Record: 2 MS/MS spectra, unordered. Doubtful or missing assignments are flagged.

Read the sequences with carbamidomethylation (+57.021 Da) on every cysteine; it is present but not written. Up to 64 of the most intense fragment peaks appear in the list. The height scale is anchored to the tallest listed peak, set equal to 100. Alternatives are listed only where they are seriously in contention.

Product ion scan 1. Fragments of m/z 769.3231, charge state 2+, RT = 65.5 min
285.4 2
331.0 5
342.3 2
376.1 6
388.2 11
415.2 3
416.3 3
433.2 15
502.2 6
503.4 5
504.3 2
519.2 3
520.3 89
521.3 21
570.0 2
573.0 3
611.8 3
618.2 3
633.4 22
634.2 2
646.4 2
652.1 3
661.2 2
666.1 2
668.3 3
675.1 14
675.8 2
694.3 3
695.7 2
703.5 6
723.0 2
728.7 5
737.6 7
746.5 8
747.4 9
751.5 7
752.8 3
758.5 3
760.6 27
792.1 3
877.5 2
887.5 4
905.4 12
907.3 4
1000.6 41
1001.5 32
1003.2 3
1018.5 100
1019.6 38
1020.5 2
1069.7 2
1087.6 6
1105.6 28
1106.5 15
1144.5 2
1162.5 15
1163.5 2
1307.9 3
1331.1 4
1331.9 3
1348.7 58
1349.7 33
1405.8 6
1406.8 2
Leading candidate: [Formyl]-VCQGEREM[Oxidation]AGDNK
Estimated probability: 80%
What each peak is:
| m/z | ion |
|---|---|
| 376.1 | y3+ |
| 388.2 | a3+ |
| 415.2 | y4-H2O+ |
| 433.2 | y4+ |
| 633.4 | y6-H2O+ |
| 758.5 | b6+ |
| 760.6 | parent-H2O++ |
| 887.5 | b7+ |
| 1105.6 | b9+ or y10-NH3+ |
| 1144.5 | b10-H2O+ |
| 1162.5 | b10+ |
| 1163.5 | b10+ M+1 |

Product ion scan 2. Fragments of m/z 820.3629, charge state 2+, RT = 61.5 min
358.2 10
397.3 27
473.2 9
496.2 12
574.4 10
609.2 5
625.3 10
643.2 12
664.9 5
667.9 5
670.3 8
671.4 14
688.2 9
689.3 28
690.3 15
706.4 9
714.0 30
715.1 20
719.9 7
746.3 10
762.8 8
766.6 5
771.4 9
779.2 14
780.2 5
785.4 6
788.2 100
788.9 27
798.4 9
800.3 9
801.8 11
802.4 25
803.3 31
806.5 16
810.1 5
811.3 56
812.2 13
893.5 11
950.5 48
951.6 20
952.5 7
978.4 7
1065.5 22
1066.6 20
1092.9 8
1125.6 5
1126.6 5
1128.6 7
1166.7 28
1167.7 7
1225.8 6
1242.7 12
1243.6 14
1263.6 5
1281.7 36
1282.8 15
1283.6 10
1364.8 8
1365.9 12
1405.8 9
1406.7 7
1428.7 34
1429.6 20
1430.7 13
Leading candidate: [Formyl]-HGNSHQGEPRDYSK
Estimated probability: 60%
Not ruled out: HGNS[Formyl]HQGEPRDYSK - 15%
What each peak is under the best match:
| m/z | ion |
|---|---|
| 397.3 | y3+ |
| 609.2 | y10++ |
| 671.4 | b6-H2O+ |
| 689.3 | b6+ |
| 690.3 | b6+ M+1 |
| 746.3 | b7+ |
| 811.3 | parent-H2O++ |
| 1128.6 | b10+ |
| 1225.8 | b11-H2O+ |
| 1243.6 | b11+ |

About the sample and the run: Material from Homo sapiens was analysed. Experimental condition: strain: HEK293T; material: cells; genotype: transient expression of SFB-tagged CTCF; treatment: gamma-irradiation; dose: 10 Gy; extract: SFB tandem affinity pull-down (streptavidin, S-protein), in-gel trypsin digest. The protease used was trypsin. How were the spectra acquired? On Orbitrap Fusion Lumos, using CID. Fragment tolerance: 0.5 m/z.